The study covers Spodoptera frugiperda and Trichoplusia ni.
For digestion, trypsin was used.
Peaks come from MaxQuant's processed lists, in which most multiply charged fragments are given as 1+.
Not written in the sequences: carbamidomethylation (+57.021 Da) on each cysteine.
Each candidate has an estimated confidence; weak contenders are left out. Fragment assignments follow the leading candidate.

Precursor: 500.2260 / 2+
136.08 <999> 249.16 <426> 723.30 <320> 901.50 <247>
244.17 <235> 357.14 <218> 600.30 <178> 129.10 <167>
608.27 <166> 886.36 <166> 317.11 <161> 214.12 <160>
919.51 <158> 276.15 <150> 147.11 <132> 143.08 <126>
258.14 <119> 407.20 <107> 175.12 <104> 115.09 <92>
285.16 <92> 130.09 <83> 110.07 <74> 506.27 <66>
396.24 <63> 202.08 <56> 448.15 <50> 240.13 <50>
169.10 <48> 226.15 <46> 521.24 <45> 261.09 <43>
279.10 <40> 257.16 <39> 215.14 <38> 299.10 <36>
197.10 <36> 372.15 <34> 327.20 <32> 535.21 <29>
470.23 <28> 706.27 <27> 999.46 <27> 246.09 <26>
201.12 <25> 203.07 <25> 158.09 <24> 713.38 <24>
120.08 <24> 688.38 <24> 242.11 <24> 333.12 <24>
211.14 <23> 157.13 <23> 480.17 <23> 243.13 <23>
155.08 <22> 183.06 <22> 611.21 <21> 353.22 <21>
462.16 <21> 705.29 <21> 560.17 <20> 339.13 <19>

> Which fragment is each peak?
{"147.11": "y1 +K", "276.15": "y2 +E", "407.20": "y3 +M", "521.24": "y4 +N", "608.27": "y5 +S", "723.30": "y6 +D", "886.36": "y7 +Y", "129.10": "y1-H2O", "130.09": "y1-NH3", "258.14": "y2-H2O", "705.29": "y6-H2O", "249.16": "a2", "202.08": "int. SN", "203.07": "int. DS", "246.09": "int. NM", "261.09": "int. ME", "279.10": "int. YD", "299.10": "int. DSN-H2O", "317.11": "int. DSN", "333.12": "int. SNM", "448.15": "int. DSNM", "462.16": "int. SNME", "480.17": "int. YDSN", "136.08": "imm(Y)"}

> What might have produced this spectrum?
LYDSNMEK (prob. 0.99)

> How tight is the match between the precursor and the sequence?
Since the calculated m/z is 500.2262, the error works out to -0.4 ppm.

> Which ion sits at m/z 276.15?
For m/z 276.15, the assignment is y2: the last 2 residues (EK), charge 1+.

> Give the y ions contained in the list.
y1, y2, y3, y4, y5, y6 and y7.